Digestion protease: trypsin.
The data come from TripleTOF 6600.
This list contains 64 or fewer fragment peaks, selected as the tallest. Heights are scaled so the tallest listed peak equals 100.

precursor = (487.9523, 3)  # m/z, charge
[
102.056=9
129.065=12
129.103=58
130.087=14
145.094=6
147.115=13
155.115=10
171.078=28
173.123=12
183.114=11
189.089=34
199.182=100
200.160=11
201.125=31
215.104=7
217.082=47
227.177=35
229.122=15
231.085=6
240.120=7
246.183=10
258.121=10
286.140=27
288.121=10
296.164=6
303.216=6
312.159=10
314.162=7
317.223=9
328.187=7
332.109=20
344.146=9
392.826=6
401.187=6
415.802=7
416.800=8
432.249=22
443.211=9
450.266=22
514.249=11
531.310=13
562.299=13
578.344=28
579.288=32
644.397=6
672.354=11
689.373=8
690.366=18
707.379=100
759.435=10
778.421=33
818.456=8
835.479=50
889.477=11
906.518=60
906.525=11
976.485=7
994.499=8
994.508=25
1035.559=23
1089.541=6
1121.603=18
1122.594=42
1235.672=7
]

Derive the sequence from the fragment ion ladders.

With m/z 487.9523 and charge 3+, the precursor has a neutral mass of 1460.835 Da.

y series, read from the C-terminus, beginning at water plus a proton (19.018):
y1 147.115: +128.097 = K
y2 303.216: +156.101 = R
y4 578.344: +275.128 = possibly F + Q, or K + M(+15.99) (order not shown)
y5 707.379: +129.035 = E
y6 835.479: +128.100 = K
y7 906.518: +71.039 = A
y8 1035.559: +129.041 = E
y9 1122.594: +87.035 = S
y10 1235.672: +113.078 = L/I
Subtract the last y ion from the whole peptide (MH+): 226.17 = tentatively L/I + L/I

What the steps support is [gap 226.17]LSEAKE[gap 275.128]RK; they leave the rest open. L is written for L/I.

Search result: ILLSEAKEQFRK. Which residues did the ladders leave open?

226.17 = IL (calculated 226.168)
275.128 = QF (calculated 275.127)
Its calculated mass is 1460.835 Da, and the precursor gives 1460.835.

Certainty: 99%
Assigned peaks:
147.115,y1
303.216,y2
578.344,y4
707.379,y5
835.479,y6
906.518,y7
1035.559,y8
1122.594,y9
1235.672,y10
227.177,b2
129.103,y1-H2O
130.087,y1-NH3
689.373,y5-H2O
690.366,y5-NH3
818.456,y6-NH3
889.477,y7-NH3
199.182,a2
183.114,internal LS-H2O
189.089,internal SE-CO
201.125,internal LS
217.082,internal SE
288.121,internal SEA
102.056,immonium E